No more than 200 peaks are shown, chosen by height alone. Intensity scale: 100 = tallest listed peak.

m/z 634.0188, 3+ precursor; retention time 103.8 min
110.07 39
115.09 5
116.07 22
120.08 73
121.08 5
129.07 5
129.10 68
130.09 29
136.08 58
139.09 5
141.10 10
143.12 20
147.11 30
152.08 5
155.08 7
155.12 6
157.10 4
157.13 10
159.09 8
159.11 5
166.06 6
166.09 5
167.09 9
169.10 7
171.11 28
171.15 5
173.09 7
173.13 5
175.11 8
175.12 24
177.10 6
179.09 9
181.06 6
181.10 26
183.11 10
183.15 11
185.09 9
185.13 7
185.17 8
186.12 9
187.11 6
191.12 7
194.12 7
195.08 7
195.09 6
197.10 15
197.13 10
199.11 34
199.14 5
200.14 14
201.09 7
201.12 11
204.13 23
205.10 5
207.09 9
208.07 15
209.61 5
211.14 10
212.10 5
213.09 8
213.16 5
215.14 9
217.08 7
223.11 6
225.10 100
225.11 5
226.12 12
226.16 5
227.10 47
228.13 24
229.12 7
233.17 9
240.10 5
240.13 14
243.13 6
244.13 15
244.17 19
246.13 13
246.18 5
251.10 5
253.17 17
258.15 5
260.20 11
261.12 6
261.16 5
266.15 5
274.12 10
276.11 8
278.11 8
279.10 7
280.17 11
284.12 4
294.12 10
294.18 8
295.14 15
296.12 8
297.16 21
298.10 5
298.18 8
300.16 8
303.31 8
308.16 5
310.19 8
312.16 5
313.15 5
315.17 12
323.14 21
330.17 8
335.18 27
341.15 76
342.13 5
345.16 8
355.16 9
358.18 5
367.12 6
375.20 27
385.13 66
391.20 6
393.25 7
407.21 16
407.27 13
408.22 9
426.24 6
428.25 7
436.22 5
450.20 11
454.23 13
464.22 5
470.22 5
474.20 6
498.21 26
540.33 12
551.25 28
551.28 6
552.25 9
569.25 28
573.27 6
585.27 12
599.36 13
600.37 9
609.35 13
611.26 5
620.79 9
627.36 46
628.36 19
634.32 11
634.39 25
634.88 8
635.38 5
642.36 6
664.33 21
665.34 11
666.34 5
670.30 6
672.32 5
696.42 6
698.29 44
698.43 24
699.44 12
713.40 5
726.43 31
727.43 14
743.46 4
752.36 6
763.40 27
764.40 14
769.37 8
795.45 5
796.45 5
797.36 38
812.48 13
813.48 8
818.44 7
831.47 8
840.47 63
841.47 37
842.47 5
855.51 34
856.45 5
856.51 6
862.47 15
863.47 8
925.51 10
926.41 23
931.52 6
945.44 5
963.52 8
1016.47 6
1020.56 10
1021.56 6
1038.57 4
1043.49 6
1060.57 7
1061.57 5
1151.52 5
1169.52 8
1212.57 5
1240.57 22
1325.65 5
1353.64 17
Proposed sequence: [+57.0215]-IRVNSVNPTVVLTDMGK
Confidence in the match: 90%
Mods: carbamidomethylation on the N-terminus; Elemental formula: C81H142N24O26S; Calculated mass: 1899.0248 Da; Matched intensity: 30%; Backbone bonds with an ion: 14 of 16; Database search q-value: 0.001; From protein: Carbonyl reductase [NADPH] 2 (Cbr2, P08074); Residues: 172-188
Assigned peaks: 129.10 [y1-H2O] | 130.09 [y1-NH3] | 143.12 [a1] | 147.11 [y1] | 171.11 [b1] | 186.12 [y2-H2O] | 187.11 [y2-NH3] | 204.13 [y2] | 280.17 [int(PTV-H2O)] | 295.14 [int(NPT-H2O)] | 298.18 [int(PTV)] | 310.19 [b2-NH3] | 312.16 [int(LTD-H2O)] | 313.15 [int(NPT)] | 330.17 [int(LTD)] | 335.18 [y3] | 450.20 [y4] | 540.33 [b4] | 551.25 [y5] | 552.25 [y5+i] | 599.36 [a5] | 600.37 [a5+i] | 609.35 [b5-H2O] | 627.36 [b5] | 628.36 [b5+i] | 664.33 [y6] | 665.34 [y6+i] | 666.34 [y6+2i] | 698.43 [a6] | 699.44 [a6+i] | 726.43 [b6] | 727.43 [b6+i] | 763.40 [y7] | 764.40 [y7+i] | 812.48 [a7] | 813.48 [a7+i] | 840.47 [b7] | 841.47 [b7+i] | 842.47 [b7+2i] | 862.47 [y8] | 863.47 [y8+i] | 963.52 [y9] | 1020.56 [b9-H2O] | 1021.56 [b9-H2O+i] | 1038.57 [b9] | 1060.57 [y10] | 1061.57 [y10+i]

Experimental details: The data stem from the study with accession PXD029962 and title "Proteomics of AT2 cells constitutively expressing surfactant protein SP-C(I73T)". The origin of the sample is Mus musculus. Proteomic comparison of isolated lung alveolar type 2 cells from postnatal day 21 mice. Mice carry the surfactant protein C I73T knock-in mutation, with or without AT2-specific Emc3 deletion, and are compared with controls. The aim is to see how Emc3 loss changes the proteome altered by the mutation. Sample details: strain: C57BL/6J; material: isolated lung alveolar type 2 cells; genotype: Sftpc I73T knock-in (I73T/CreERT). Cleavage enzyme: trypsin. For these measurements the instrument was Q Exactive HF and fragmentation was done by HCD.